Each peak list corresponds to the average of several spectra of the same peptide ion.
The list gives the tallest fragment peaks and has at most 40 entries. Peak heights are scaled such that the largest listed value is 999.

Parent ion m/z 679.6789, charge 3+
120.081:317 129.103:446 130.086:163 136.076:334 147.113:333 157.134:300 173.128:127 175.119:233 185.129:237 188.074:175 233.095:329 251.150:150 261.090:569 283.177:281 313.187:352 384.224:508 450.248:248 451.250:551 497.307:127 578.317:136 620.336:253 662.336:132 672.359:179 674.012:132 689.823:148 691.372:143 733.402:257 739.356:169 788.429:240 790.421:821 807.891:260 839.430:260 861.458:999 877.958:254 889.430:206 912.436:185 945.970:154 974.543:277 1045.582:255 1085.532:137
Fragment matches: 129.10 y1-H2O; 130.09 y1-NH3; 136.08 Y immonium; 147.11 y1; 674.01 precursor-NH3^3; 689.82 b11^2; 739.36 b12^2; 807.89 b13^2; 839.43 b7; 889.43 b14^2; 945.97 b15^2; 1085.53 y8
Potential peptides: {"RDPIVEEIC[Carbamidomethyl]EHVHYIK": "strong"}
Modified residues: carbamidomethylation on C9
Monoisotopic mass: 2036.0149 Da
Intensity explained: 24%
Backbone bonds with an ion: 7 of 15

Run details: Organism: Escherichia coli. Ion dissociation was performed by HCD.